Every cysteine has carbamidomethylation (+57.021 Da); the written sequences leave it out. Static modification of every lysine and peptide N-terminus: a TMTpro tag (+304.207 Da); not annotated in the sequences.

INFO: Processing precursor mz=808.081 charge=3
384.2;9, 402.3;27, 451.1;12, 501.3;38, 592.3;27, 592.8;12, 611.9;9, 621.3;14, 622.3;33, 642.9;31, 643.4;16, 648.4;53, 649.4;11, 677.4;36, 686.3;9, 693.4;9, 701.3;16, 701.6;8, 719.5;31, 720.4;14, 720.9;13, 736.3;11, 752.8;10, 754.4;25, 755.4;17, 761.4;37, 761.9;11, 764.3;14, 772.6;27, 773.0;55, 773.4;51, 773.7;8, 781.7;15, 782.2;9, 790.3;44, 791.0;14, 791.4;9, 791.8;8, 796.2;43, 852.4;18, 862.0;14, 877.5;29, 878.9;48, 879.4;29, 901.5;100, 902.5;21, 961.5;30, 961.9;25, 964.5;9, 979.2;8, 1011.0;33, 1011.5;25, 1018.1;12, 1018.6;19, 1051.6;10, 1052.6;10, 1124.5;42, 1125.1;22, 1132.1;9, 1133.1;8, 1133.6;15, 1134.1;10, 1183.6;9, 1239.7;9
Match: SAQYFPNATSSSASAFVNIR
Confidence: 98%
Modified residues: only the fixed ones
Chemical formula: C101[13C]7H165N27[15N]2O34
Monoisotopic mass: 2421.2249 Da
Intensity explained: 53%
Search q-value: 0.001
Precursor neutral mass: 2421.221 Da
Specificity: one end was not made by the enzyme
What each peak is: [(402.3, "y3"), (501.3, "y4"), (648.4, "y5"), (719.5, "y6"), (877.5, "y8"), (964.5, "y9"), (1051.6, "y10"), (1239.7, "y12"), (761.4, "y15^2"), (754.4, "b4"), (901.5, "b5"), (1183.6, "b8"), (642.9, "b9^2"), (686.3, "b10^2"), (773.4, "b12^2"), (852.4, "b14^2"), (961.5, "b16^2"), (1011.0, "b17^2"), (1124.5, "b19^2"), (701.6, "y6-18"), (677.4, "b10-18^2"), (720.9, "b11-18^2"), (878.9, "b15-18^2"), (649.4, "y5 M+1"), (720.4, "y6 M+1"), (902.5, "b5 M+1")]

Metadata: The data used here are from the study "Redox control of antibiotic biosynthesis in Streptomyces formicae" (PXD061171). Sample: Streptomyces formicae. The sample: material: whole-cell biomass; medium: SFM agar; time: 5 days growth. Digested with trypsin. Instrument: Orbitrap Eclipse (fragmentation by CID). Fragments were measured at unit resolution, so match them within 0.5 m/z.